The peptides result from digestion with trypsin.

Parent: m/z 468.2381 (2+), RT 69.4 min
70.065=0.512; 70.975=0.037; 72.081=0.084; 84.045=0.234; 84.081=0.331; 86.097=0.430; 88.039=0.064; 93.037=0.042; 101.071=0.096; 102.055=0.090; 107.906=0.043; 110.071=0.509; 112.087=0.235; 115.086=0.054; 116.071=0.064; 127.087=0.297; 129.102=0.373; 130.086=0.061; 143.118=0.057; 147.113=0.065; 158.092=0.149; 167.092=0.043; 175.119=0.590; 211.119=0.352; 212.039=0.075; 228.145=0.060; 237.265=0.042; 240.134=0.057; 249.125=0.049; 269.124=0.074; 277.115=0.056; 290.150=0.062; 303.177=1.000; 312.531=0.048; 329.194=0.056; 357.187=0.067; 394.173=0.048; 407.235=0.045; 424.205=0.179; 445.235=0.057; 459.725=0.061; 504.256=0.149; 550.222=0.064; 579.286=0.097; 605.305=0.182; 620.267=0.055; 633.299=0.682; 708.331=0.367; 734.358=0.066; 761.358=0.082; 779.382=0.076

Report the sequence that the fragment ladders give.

With a charge of 2+, the precursor at m/z 468.2381 amounts to 934.462 Da as a neutral molecule.

y ladder, starting at 19.018 for water plus a proton, read from the C-terminus:
y1 175.119: +156.101 = R
y2 303.177: +128.058 = Q
y4 579.286: +276.109 = a gap, perhaps E + F
y5 708.331: +129.045 = E
From the last y ion to the whole peptide (MH+): 227.14 = a gap, perhaps A + R, or L/I + N, or Q + V

From a start of one proton (1.007), the b ions read from the N-terminal end:
b2 228.145: +227.138 = a gap, perhaps A + R, or L/I + N, or Q + V
b3 357.187: +129.042 = E
b4 504.256: +147.069 = F
b5 633.299: +129.043 = E
b6 761.358: +128.059 = Q
Delta mass, final b ion to full peptide (MH+ minus water): 156.10 = R

Result: [gap 227.138]EFEQR, incomplete where a mass is shown.

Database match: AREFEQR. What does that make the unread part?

The gap of 227.138 is AR, calculated 227.138.
Total: 934.462 Da calculated, 934.462 Da from the precursor.

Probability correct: 95%
Peak annotations:
  84.045 E-H2O immonium
  101.071 Q immonium
  102.055 E immonium
  112.087 R-NH3 immonium
  158.092 y1-NH3
  175.119 y1
  211.119 b2-NH3
  228.145 b2
  290.150 y4(2+)
  303.177 y2
  329.194 a3
  357.187 b3
  424.205 y6-NH3(2+)
  459.725 precursor-NH3(2+)
  504.256 b4
  579.286 y4
  605.305 a5
  633.299 b5
  708.331 y5
  761.358 b6